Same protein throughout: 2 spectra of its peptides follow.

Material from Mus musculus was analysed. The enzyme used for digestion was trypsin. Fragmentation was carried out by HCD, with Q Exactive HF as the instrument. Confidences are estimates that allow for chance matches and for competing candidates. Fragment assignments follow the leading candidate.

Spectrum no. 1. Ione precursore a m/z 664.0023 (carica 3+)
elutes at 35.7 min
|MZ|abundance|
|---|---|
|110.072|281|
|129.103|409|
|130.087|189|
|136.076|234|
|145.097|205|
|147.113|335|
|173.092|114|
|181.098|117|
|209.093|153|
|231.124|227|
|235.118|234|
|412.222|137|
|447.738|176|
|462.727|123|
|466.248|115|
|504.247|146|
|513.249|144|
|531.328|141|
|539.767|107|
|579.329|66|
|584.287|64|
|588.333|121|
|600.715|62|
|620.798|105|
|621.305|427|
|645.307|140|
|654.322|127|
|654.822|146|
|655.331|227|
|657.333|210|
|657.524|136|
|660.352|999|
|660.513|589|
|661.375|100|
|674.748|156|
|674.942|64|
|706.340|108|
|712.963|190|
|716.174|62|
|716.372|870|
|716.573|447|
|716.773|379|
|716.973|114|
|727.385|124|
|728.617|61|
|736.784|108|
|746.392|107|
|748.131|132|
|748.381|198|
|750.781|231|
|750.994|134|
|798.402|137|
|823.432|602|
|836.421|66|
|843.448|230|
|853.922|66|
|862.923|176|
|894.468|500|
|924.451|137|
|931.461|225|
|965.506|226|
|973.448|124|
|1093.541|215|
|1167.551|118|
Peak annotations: 147.113 (y1 +K), 531.328 (y4 +ERV), 823.432 (y6 +YE), 412.222 (y6(2+)), 894.468 (y7 +A), 447.738 (y7(2+)), 965.506 (y8 +A), 706.340 (y12(2+)), 798.402 (y14(2+) +AI), 862.923 (y15(2+) +E), 931.461 (y16(2+) +H), 621.305 (y16(3+)), 466.248 (b4), 579.329 (b5 +I), 924.451 (b8 +ETD), 462.727 (b8(2+)), 513.249 (b9(2+) +T), 584.287 (b11(2+) +AA), 129.103 (y1-H2O), 130.087 (y1-NH3), 853.922 (y15-H2O(2+)), 504.247 (b9-H2O(2+)), 539.767 (b10-H2O(2+)), 110.072 (immonium H), 136.076 (immonium Y)
Best match: KHEAIETDTAAYEERVK (confidence 99%)

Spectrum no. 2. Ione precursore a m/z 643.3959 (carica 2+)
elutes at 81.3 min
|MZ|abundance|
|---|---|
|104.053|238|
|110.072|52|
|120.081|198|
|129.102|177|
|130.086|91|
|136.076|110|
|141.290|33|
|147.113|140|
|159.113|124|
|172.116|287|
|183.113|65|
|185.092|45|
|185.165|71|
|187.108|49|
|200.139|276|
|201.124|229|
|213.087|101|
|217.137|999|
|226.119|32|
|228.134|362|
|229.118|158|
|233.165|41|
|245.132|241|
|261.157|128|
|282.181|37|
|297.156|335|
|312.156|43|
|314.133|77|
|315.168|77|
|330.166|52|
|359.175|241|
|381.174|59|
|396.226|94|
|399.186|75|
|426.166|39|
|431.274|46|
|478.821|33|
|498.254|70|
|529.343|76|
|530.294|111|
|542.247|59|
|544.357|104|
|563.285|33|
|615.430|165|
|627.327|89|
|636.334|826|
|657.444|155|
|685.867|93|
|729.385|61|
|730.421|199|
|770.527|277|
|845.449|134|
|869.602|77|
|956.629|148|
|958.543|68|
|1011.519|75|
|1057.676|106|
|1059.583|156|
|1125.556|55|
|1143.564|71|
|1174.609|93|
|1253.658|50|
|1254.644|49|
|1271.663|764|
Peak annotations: 147.113 (y1 +K), 431.274 (y3 +QR), 544.357 (y4 +L), 657.444 (y5 +I), 770.527 (y6 +L), 869.602 (y7 +V), 956.629 (y8 +S), 478.821 (y8(2+)), 1057.676 (y9 +T), 529.343 (y9(2+)), 229.118 (b2 +DL), 330.166 (b3 +T), 129.102 (y1-H2O), 130.086 (y1-NH3), 312.156 (b3-H2O), 399.186 (b4-H2O), 498.254 (b5-H2O), 201.124 (a2)
Best match: DLTSVLILQRK (confidence 99%)
Likely interfering peptide: MINLSVPDTIDERAINK, charge 3, m/z 643.68; its peaks: 245.132 (b2), 261.157 (y2), 359.175 (b3), 730.421 (y6), 845.449 (y7), 1059.583 (y9), 1174.609 (y10), 1271.663 (y11)

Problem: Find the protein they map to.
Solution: Spectrin beta chain, erythrocytic (Sptb, P15508).